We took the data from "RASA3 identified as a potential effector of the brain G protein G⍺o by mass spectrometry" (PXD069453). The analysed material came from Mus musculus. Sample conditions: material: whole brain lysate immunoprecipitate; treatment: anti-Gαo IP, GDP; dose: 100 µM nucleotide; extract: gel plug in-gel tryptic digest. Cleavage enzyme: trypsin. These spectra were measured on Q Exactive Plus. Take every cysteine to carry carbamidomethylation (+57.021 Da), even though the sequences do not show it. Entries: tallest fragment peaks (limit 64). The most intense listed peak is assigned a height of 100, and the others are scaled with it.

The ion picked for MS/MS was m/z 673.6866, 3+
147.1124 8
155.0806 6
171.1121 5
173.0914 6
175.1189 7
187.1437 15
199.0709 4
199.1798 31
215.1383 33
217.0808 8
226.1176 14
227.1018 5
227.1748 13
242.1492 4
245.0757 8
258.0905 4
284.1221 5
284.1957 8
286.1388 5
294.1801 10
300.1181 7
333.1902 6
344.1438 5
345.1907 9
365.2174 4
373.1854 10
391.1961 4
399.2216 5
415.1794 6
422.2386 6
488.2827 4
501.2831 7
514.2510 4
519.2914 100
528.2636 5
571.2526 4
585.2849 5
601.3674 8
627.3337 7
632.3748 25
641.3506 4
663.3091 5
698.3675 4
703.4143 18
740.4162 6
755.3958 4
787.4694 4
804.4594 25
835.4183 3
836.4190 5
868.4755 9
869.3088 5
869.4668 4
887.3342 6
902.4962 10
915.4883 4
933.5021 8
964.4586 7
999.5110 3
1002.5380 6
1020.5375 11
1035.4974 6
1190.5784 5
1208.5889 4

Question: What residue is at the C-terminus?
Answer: K (lysine).

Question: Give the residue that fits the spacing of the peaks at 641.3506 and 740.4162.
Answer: The residue mass of valine (V) is 99.0684, which matches the gap of 99.0656.

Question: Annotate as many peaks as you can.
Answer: 147.1124 -> y1, 155.0806 -> PG internal, 171.1121 -> IG internal, 173.0914 -> TA internal, 199.0709 -> SE-18 internal, 199.1798 -> a2, 217.0808 -> SE internal, 226.1176 -> PGA internal, 227.1748 -> b2, 245.0757 -> DQ[Deamidated] internal, 284.1957 -> b3, 286.1388 -> GLD internal, 294.1801 -> y2, 344.1438 -> DQ[Deamidated]V internal, 365.2174 -> y3, 373.1854 -> PGAF internal, 399.2216 -> IGLD internal, 415.1794 -> GLDQ[Deamidated] internal, 422.2386 -> y4, 519.2914 -> y5, 632.3748 -> y6, 641.3506 -> b6, 703.4143 -> y7, 740.4162 -> b7, 804.4594 -> y8, 868.4755 -> b9, 915.4883 -> y9-18, 933.5021 -> y9, 999.5110 -> b10, 1020.5375 -> y10, 1190.5784 -> y12-18, 1208.5889 -> y12

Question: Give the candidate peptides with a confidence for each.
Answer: IIGLDQ[Deamidated]VAGMSETALPGAFK
Match probability: 95%

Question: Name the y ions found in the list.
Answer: y1, y2, y3, y4, y5, y6, y7, y8, y9, y10 and y12.

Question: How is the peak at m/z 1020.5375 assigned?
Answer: You are looking at y10 at m/z 1020.5375, which corresponds to the last 10 residues (SETALPGAFK), charge 1+.

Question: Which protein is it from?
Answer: Myosin-9 (Myh9, Q8VDD5), residues 618 to 637.

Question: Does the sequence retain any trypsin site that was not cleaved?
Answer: The peptide contains none.